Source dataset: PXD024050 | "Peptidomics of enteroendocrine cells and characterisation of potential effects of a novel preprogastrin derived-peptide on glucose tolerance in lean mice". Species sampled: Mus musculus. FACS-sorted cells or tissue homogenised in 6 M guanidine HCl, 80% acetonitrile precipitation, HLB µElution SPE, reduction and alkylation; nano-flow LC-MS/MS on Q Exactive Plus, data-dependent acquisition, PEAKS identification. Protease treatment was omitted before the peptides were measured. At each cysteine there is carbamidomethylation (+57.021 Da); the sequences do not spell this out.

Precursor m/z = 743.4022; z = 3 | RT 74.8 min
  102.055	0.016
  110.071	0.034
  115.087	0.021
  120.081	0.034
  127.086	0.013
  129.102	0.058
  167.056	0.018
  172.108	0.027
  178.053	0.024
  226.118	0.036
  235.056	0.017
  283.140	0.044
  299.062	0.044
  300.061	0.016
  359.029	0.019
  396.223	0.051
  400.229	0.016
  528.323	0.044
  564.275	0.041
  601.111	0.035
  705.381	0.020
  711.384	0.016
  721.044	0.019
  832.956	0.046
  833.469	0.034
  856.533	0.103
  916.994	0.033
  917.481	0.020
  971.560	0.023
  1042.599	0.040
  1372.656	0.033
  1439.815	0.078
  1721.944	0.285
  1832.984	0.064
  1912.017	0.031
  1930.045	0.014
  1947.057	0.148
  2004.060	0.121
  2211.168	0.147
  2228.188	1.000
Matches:
1) [Gln->pyro-Glu]-QLGPQGPQHFIADLSKKQRP (confidence 99%)
Molecular formula: C100H158N30O28 | Matched intensity: 79% | Backbone bonds with an ion: 10 of 19 | Protein: Gastrin (Gast, P48757) | Protein positions: 59-78 | Order not fixed by the main ion series: Q1-L2, P4-Q5, P7-Q8, H9-I11, L14-K16, Q18-P20
Identified fragments: 2228.188: precursor, 1721.944: y15, 1947.057: y17, 2004.060: y18, 856.533: y7, 1439.815: y12, 1832.984: y16-NH3, 396.223: internal LGPQ, 832.956: y14 2+, 528.323: y4, 283.140: internal GPQ, 564.275: b6, 1042.599: y9, 226.118: internal PQ, 110.071: H immonium, 120.081: F immonium, 1372.656: b13, 916.994: y16-NH3 2+, 971.560: y8, 400.229: y3, 1930.045: y17-NH3